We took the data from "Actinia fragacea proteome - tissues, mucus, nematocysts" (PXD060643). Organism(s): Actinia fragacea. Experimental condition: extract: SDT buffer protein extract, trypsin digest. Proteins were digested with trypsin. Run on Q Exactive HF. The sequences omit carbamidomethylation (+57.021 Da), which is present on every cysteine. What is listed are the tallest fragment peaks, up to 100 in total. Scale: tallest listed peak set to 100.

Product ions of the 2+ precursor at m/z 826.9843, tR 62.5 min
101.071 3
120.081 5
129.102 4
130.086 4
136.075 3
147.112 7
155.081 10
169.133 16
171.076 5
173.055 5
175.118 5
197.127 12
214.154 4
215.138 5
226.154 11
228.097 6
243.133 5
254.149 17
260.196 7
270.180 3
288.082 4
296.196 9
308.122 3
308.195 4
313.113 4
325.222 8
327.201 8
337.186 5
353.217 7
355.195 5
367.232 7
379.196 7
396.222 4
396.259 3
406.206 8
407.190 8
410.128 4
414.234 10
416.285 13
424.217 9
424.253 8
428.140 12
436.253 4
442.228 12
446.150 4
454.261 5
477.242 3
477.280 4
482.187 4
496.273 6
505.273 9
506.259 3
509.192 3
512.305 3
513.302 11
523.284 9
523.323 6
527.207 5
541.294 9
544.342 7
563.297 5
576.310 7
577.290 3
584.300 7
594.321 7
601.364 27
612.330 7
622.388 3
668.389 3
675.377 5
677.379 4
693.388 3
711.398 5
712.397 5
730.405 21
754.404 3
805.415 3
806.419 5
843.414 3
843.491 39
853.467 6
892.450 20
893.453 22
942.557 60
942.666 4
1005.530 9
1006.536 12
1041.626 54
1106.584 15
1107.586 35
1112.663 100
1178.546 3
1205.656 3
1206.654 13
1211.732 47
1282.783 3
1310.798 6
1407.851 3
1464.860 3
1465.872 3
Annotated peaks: 101.071 imm Q | 129.102 y1-H2O | 130.086 y1-NH3 | 147.112 y1 | 155.081 internal-GP | 169.133 internal-PV-CO | 171.076 b2-H2O | 197.127 internal-PV | 215.138 internal-LE-CO | 228.097 b3-H2O | 243.133 internal-LE | 254.149 internal-GPV | 260.196 y2 | 270.180 internal-VVA | 296.196 internal-PVV | 353.217 internal-GPVV | 355.195 internal-TGPV | 367.232 internal-PVVA | 414.234 a5 | 416.285 y4 | 424.217 b5-H2O | 442.228 b5 | 513.302 a6 | 523.284 b6-H2O | 541.294 b6 | 544.342 y5 | 594.321 b7-H2O | 601.364 y6 | 612.330 b7 | 693.388 b8-H2O | 711.398 b8 | 712.397 y7-H2O | 730.405 y7 | 843.491 y8 | 942.557 y9 | 1041.626 y10 | 1112.663 y11 | 1211.732 y12 | 1310.798 y13 | 1407.851 y14 | 1464.860 y15 | 1465.872 y15 M+1
Sequence: STGPVVAVVLEGQGVIK (99%)
PTMs: none
Bond coverage: 14 of 16
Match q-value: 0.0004
Protein match: Nucleoside diphosphate kinase (LOC116296968, A0A6P8I8H1)
Position in protein: 70-86
Observed mass: 1651.954 Da
Order taken from the database: S1-T2, G14-V15